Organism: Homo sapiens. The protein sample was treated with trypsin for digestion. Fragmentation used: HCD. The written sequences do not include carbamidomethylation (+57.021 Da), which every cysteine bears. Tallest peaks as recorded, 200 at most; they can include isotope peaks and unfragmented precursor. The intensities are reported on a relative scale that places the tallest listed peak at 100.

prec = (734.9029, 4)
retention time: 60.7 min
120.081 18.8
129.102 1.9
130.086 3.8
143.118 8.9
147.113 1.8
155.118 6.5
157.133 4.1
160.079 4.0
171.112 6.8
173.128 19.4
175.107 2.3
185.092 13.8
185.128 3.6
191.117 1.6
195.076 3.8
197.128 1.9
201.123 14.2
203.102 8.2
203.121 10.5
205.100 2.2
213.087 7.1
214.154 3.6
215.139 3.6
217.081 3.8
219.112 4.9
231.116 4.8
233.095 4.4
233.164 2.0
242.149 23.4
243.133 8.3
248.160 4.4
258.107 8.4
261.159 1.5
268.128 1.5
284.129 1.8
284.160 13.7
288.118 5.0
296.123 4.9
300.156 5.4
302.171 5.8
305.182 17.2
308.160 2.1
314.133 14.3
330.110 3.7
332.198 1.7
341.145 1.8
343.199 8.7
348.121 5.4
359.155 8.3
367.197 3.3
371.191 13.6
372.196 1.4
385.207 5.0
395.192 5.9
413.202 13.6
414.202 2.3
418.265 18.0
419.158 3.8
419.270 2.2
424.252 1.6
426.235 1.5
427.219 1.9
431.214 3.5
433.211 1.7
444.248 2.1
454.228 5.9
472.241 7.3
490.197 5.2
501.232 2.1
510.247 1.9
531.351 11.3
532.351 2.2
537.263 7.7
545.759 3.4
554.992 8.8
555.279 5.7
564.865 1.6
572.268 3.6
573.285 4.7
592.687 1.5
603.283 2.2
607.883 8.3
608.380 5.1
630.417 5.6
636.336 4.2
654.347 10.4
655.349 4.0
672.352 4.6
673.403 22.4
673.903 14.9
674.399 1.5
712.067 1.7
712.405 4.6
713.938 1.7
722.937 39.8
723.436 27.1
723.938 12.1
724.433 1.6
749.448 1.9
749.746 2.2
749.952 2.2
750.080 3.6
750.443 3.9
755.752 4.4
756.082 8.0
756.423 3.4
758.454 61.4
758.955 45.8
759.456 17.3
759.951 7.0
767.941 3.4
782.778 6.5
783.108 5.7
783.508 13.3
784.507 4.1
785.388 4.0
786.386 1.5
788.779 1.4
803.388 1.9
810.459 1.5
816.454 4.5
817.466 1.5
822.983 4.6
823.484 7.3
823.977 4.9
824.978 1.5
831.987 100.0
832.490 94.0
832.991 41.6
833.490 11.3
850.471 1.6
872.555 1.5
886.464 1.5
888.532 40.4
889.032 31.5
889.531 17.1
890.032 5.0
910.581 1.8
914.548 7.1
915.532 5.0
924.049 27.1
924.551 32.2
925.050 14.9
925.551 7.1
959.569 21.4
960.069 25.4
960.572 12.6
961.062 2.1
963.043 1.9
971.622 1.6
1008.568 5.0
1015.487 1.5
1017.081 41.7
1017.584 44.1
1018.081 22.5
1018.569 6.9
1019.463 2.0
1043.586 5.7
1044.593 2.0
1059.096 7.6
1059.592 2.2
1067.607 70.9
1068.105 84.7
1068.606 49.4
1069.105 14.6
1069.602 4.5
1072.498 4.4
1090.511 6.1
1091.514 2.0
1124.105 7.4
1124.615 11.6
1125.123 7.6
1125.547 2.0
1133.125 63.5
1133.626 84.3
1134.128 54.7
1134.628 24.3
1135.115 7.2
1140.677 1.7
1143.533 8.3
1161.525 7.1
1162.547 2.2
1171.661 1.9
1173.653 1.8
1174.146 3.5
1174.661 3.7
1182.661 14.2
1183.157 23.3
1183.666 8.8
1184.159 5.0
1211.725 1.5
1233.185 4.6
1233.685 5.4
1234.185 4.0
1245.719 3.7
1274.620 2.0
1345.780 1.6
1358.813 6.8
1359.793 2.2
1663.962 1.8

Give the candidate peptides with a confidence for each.
AGIETTVMTDAAIFAVMSRVNKVIIGTK
Conf.: high, 99%

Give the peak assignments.
mz,ion
147.113,y_1
248.160,y_2
305.182,y_3
418.265,y_4
531.351,y_5
630.417,y_6
872.555,y_8
971.622,y_9
607.883,y_11++
673.403,y_12++
722.937,y_13++
758.454,y_14++
831.987,y_15++
554.992,y_15+++
888.532,y_16++
592.687,y_16+++
924.049,y_17++
959.569,y_18++
1017.081,y_19++
1067.607,y_20++
712.067,y_20+++
1133.125,y_21++
755.752,y_21+++
1182.661,y_22++
788.779,y_22+++
1233.185,y_23++
242.149,b_3
371.191,b_4
472.241,b_5
573.285,b_6
672.352,b_7
803.388,b_8
1019.463,b_10
1090.511,b_11
1274.620,b_13
129.102,y_1-H2O
130.086,y_1-NH3
201.123,y_4-NH3++
713.938,y_13-H2O++
749.448,y_14-H2O++
822.983,y_15-H2O++
823.484,y_15-NH3++
915.532,y_17-NH3++
1008.568,y_19-NH3++
1059.096,y_20-NH3++
1124.615,y_21-NH3++
1173.653,y_22-H2O++
1174.146,y_22-NH3++
454.228,b_5-H2O
555.279,b_6-H2O
654.347,b_7-H2O
785.388,b_8-H2O
1072.498,b_11-H2O
1143.533,b_12-H2O
214.154,a_3
343.199,a_4
444.248,a_5
143.118,GI-CO internal
157.133,AI-CO internal
171.112,GI internal
175.107,TT-CO internal
185.092,TT-H2O internal
185.128,AI internal
191.117,FA-CO internal
203.102,TT internal
203.121,VM-CO internal
205.100,MT-CO internal
215.139,IE-CO internal
217.081,TD internal
219.112,FA internal
231.116,VM internal
233.095,MT internal
233.164,IF-CO internal
243.133,IE internal
258.107,DAA internal
261.159,IF internal
284.160,TTV-H2O internal
288.118,TDA internal
300.156,GIE internal
302.171,TTV internal
330.110,MTD-H2O internal
332.198,AIF internal
348.121,MTD internal
359.155,TDAA internal
419.158,MTDA internal
431.214,ETTV internal
433.211,TTVM internal
120.081,Imm-F
372.196,b_4 iso1
419.270,y_4 iso1
532.351,y_5 iso1
608.380,y_11++ iso1
655.349,b_7-H2O iso1
673.903,y_12++ iso1
674.399,y_12++ iso2
723.436,y_13++ iso1
723.938,y_13++ iso2
724.433,y_13++ iso3
749.952,y_14-H2O++ iso1
756.082,y_21+++ iso1
756.423,y_21+++ iso2
758.955,y_14++ iso1
759.456,y_14++ iso2
759.951,y_14++ iso3
786.386,b_8-H2O iso1
832.490,y_15++ iso1
832.991,y_15++ iso2
833.490,y_15++ iso3
889.032,y_16++ iso1
889.531,y_16++ iso2
890.032,y_16++ iso3
924.551,y_17++ iso1
925.050,y_17++ iso2
925.551,y_17++ iso3
960.069,y_18++ iso1
960.572,y_18++ iso2
1017.584,y_19++ iso1
1018.081,y_19++ iso2
1059.592,y_20-NH3++ iso1
1068.105,y_20++ iso1
1068.606,y_20++ iso2
1069.105,y_20++ iso3
1091.514,b_11 iso1
1125.123,y_21-NH3++ iso1
1133.626,y_21++ iso1
1134.128,y_21++ iso2
1134.628,y_21++ iso3
1183.157,y_22++ iso1
1183.666,y_22++ iso2
1184.159,y_22++ iso3
1233.685,y_23++ iso1
1234.185,y_23++ iso2

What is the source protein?
Translation initiation factor eIF2B subunit beta (EIF2B2, P49770), residues 210 to 237.

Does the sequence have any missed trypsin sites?
After R19 and K22; 2 in total.

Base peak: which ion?
The annotation at m/z 831.987 is y_15++, which stands for the last 15 residues (FAVMSRVNKVIIGTK), charge 2+.

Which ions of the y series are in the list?
y1, y2, y3, y4, y5, y6, y8, y9, y11, y12, y13, y14, y15, y16, y17, y18, y19, y20, y21, y22 and y23.